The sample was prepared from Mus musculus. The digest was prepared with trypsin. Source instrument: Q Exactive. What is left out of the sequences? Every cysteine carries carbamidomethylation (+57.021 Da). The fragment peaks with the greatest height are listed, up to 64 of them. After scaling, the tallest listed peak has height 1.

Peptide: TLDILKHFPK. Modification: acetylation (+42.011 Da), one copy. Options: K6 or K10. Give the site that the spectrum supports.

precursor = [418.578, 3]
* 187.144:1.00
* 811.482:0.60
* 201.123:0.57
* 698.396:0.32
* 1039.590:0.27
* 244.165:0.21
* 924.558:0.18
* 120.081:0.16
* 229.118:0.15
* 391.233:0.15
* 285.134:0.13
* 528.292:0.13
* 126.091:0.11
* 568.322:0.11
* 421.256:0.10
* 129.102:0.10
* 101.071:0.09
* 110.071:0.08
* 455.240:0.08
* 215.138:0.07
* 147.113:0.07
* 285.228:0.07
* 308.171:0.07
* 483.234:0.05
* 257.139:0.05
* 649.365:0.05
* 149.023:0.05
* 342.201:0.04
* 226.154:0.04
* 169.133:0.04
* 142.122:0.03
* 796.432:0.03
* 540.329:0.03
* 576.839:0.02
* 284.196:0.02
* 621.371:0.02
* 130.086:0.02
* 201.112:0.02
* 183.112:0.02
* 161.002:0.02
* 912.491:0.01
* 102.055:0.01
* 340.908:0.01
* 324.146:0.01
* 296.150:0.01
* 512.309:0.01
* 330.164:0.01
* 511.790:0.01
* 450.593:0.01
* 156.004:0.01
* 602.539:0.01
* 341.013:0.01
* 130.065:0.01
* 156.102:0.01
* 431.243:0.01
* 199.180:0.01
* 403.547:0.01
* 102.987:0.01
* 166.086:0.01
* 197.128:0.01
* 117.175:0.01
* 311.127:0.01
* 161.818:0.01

Localization to K6 is in line with y2 at 244.165, y3 at 391.233 and y4 at 528.292; localization to K10 is not. K6 bears the modification, and the peptide is TLDILK(ac)HFPK.

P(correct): 0.99
Fragment annotation: 110.071 = Imm-H; 120.081 = Imm-F; 126.091 = Imm-K(ac)-NH3; 129.102 = y1-H2O; 130.086 = y1-NH3; 147.113 = y1; 187.144 = a2; 197.128 = b2-H2O; 201.123 = internal-LD-CO; 215.138 = b2; 226.154 = y2-H2O; 229.118 = internal-LD; 244.165 = y2; 257.139 = internal-HF-CO; 284.196 = internal-LK(ac); 285.134 = internal-HF; 308.171 = internal-K(ac)H; 330.164 = b3; 342.201 = internal-LDI; 391.233 = y3; 421.256 = internal-LK(ac)H; 455.240 = internal-K(ac)HF; 511.790 = y8-NH3 2+; 512.309 = internal-DILK(ac); 528.292 = y4; 568.322 = y9-NH3 2+; 576.839 = y9 2+; 698.396 = y5; 811.482 = y6; 924.558 = y7; 1039.590 = y8